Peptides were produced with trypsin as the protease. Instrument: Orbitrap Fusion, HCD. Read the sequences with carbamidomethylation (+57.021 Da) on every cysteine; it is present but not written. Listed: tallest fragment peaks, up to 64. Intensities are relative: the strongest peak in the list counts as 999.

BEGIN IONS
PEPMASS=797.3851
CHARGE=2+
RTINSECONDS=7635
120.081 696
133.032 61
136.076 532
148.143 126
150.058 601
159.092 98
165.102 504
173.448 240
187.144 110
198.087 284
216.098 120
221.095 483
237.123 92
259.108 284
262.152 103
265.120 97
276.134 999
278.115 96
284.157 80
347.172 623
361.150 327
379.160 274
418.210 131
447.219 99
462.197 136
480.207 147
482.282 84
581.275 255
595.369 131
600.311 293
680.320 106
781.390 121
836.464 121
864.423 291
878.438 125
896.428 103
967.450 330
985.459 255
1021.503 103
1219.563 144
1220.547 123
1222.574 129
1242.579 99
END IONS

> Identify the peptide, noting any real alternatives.
FQAAYSLTYNTIAM (99%)

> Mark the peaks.
120.081 = immonium F; 136.076 = immonium Y; 150.058 = y1; 198.087 = NT-18 internal; 216.098 = NT internal; 221.095 = y2; 237.123 = TY-28 internal; 259.108 = b2-17; 265.120 = TY internal; 276.134 = b2; 278.115 = YN internal; 347.172 = b3; 361.150 = TYN-18 internal; 379.160 = TYN internal; 418.210 = b4; 480.207 = TYNT internal; 581.275 = b5; 781.390 = b7; 864.423 = b8-18; 1242.579 = b11-18

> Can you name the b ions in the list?
b2, b3, b4, b5 and b7.

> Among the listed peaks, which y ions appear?
y1 and y2.

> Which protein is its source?
Sestrin-2 (SESN2, P58004), residues 367 to 380.